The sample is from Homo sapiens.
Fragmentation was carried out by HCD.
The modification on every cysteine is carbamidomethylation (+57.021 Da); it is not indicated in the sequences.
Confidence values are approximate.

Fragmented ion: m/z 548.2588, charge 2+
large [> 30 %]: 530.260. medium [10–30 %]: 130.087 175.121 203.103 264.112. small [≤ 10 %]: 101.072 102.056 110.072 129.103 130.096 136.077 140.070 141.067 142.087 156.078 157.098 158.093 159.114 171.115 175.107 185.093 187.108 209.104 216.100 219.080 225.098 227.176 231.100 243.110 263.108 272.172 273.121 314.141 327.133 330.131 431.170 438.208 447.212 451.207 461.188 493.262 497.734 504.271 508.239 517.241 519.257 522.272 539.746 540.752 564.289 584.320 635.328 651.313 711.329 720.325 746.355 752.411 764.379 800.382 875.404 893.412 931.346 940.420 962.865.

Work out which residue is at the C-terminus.
The residue is histidine (H).

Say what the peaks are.
156.078  y1
243.110  y2
314.141  y3
451.207  y4
564.289  y5
635.328  y6
764.379  y7
893.412  y8
447.212  y8++
497.734  y9++
203.103  b2
461.188  b4
225.098  y2-H2O
746.355  y7-H2O
875.404  y8-H2O
438.208  y8-H2O++
185.093  b2-H2O
175.107  a2
539.746  parent-NH3++
330.131  int(EEA)
102.056  E immonium
110.072  H immonium

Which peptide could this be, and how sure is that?
TTEEALHASH
Posterior probability: 99%
Competing matches: none found

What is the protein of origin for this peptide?
NADH dehydrogenase [ubiquinone] 1 alpha subcomplex subunit 13 (NDUFA13, Q9P0J0), residues 129 to 138.